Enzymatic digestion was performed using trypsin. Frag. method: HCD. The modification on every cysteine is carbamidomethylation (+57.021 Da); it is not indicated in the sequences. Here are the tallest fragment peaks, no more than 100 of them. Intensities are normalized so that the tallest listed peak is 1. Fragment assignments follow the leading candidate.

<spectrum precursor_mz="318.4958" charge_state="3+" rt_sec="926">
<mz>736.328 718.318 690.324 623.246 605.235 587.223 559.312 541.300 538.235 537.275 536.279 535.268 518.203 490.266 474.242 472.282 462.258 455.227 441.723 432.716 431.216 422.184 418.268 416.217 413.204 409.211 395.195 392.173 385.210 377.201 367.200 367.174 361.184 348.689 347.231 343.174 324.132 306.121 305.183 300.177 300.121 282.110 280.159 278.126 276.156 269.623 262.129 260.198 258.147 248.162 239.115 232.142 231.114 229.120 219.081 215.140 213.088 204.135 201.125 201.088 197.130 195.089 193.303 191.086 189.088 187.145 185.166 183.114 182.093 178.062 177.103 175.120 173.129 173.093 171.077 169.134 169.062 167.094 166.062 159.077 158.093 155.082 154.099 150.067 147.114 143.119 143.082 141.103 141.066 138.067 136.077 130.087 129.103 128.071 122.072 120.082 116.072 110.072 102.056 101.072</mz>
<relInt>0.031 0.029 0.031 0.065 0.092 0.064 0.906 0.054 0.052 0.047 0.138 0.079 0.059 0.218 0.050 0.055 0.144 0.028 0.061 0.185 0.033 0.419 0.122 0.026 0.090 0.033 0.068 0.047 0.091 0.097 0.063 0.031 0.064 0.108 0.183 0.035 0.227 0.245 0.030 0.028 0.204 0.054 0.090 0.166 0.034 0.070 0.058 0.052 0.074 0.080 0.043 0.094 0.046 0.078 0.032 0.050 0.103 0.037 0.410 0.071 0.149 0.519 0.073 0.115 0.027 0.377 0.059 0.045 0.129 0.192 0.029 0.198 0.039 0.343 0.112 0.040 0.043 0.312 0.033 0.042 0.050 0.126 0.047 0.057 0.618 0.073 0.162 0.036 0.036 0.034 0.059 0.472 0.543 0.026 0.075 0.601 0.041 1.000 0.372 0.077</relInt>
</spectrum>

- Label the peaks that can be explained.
  y1 147.11; y2 260.20; y3 347.23; y4 462.26; y5 559.31; y5++ 280.16; y6++ 348.69; y7++ 377.20; y8++ 441.72; b2 201.09; y1-H2O 129.10; y1-NH3 130.09; y5-H2O 541.30; y8-H2O++ 432.72; a2 173.09; internal-PDS-H2O 282.11; internal-PDS 300.12; internal-EGH-H2O 306.12; internal-EGH 324.13; internal-PDSL 413.20; imm(E) 102.06; imm(H) 110.07

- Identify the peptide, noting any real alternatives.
  AEGHPDSLK
Probability: 0.99

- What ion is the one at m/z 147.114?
  At m/z 147.114 the ion is y1, which denotes the last residue (K), charge 1+.

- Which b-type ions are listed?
  b2.

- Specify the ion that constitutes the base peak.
  The peak at m/z 110.072 is assigned to imm(H), which represents the immonium ion of histidine.